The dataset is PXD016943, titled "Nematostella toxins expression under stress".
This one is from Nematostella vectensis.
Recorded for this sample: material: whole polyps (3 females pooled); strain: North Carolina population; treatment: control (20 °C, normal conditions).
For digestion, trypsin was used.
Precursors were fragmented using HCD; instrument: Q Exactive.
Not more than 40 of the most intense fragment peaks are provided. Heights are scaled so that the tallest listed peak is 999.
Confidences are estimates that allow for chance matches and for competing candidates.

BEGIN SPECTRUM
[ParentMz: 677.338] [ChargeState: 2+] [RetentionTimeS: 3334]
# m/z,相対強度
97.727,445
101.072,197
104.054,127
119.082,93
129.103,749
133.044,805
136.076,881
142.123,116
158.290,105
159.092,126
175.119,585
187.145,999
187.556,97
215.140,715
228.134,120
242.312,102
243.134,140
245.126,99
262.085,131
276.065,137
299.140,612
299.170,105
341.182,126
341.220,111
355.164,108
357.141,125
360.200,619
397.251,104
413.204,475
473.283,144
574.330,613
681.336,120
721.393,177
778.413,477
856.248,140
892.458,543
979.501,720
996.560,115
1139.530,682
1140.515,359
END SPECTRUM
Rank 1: ITC[+57.0215]SNGFTIANR (99%)
Molecular formula: C56H92N18O19S
Monoisotopic mass: 1352.6507 Da
Explained intensity: 55%
Cleavages seen: 9 of 11
From protein: Chitin-binding type-2 domain-containing protein (NEMVEDRAFT_v1g180912, A7RQV4)
Residues: 55-66
Species: Nematostella vectensis
Peptide ends: one end was not made by the enzyme
Matched peaks: 133.044 is immonium C(cam), 175.119 is y1, 187.145 is a2, 215.140 is b2, 262.085 is int TC[+57.0215], 299.170 is int IAN, 360.200 is y3, 473.283 is y4, 574.330 is y5, 721.393 is y6, 778.413 is y7, 892.458 is y8, 979.501 is y9, 1139.530 is y10